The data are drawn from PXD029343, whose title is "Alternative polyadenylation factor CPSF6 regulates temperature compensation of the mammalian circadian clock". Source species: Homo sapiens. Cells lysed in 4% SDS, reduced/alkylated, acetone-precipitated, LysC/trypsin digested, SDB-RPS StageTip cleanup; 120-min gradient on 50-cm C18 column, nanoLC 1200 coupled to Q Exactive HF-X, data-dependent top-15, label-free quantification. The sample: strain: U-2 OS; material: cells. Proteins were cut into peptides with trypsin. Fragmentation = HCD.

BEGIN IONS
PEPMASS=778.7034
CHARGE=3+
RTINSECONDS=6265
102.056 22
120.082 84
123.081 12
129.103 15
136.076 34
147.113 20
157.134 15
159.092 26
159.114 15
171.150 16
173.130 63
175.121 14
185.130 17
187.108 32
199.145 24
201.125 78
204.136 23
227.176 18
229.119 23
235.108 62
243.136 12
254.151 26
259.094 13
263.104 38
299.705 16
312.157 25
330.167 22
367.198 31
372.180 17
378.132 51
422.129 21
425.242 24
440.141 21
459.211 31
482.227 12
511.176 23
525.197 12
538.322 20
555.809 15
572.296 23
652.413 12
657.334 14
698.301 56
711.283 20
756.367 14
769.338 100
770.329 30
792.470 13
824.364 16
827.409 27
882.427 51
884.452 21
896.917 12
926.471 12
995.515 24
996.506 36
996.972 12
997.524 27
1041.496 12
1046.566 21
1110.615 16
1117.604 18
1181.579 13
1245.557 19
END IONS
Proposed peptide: DFDFWLSEVEALLASEDYGK
P(correct): 0.99
Formula: C108H152N22O36
Theoretical neutral mass: 2333.0740 Da
Error: +6.2 ppm
Intensity explained: 60%
Backbone bonds with an ion: 13 of 19
Protein match: Spectrin alpha chain, non-erythrocytic 1 (SPTAN1, Q13813)
Residues: 1669-1688
Organism: Homo sapiens
Assignments:
  147.113 y1
  204.136 y2
  367.198 y3
  482.227 y4
  698.301 y6
  769.338 y7
  882.427 y8
  995.515 y9
  263.104 b2
  378.132 b3
  525.197 b4
  711.283 b5
  824.364 b6
  129.103 y1-H2O
  187.108 y2-NH3
  235.108 a2
  157.134 internal-AL-CO
  173.130 internal-LS-CO
  185.130 internal-AL
  201.125 internal-LS
  227.176 internal-LL
  229.119 internal-EV
  312.157 internal-LSE-H2O
  330.167 internal-LSE
  102.056 immonium E
  120.082 immonium F
  136.076 immonium Y
  159.092 immonium W